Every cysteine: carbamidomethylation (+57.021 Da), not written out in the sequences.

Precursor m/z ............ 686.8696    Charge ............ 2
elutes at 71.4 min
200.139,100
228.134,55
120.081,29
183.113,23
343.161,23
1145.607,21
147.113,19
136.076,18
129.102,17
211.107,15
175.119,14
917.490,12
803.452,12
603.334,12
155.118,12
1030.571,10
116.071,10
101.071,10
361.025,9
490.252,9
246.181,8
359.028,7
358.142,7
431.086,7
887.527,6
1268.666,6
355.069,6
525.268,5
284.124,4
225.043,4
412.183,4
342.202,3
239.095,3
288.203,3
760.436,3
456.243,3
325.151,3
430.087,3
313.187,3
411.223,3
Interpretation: NLDLNSIIDEVK
How sure: secure, 99%
PTMs: none; Precursor mass error: +0.1 ppm; Share of listed intensity explained: 62%; Cleavages seen: 8 of 11; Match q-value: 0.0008; From protein: Keratin, type II cytoskeletal 1 (KRT1, A0A8C2RQG5); Location: 340-351; Organism: Capra hircus; Order taken from the database: N1-L2, S6-I7, D9-E10
Peak identities:
200.139,100 "a2"
228.134,55 "b2"
120.081,29 "none"
183.113,23 "none"
343.161,23 "b3"
1145.607,21 "y10"
147.113,19 "y1"
136.076,18 "none"
129.102,17 "y1-H2O"
211.107,15 "b2-NH3"
175.119,14 "none"
917.490,12 "y8"
803.452,12 "y7"
603.334,12 "y5"
155.118,12 "none"
1030.571,10 "y9"
116.071,10 "none"
101.071,10 "none"
361.025,9 "none"
490.252,9 "y4"
246.181,8 "y2"
359.028,7 "none"
358.142,7 "none"
431.086,7 "none"
887.527,6 "none"
1268.666,6 "none"
355.069,6 "none"
525.268,5 "none"
284.124,4 "none"
225.043,4 "none"
412.183,4 "none"
342.202,3 "internal LDL"
239.095,3 "none"
288.203,3 "none"
760.436,3 "none"
456.243,3 "b4"
325.151,3 "b3-H2O"
430.087,3 "none"
313.187,3 "none"
411.223,3 "none"

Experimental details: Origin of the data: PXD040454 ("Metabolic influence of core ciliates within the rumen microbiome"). Sample: Capra hircus. Sample details: material: rumen fluid. The proteins underwent trypsin digestion. Instrument used: Q Exactive HF.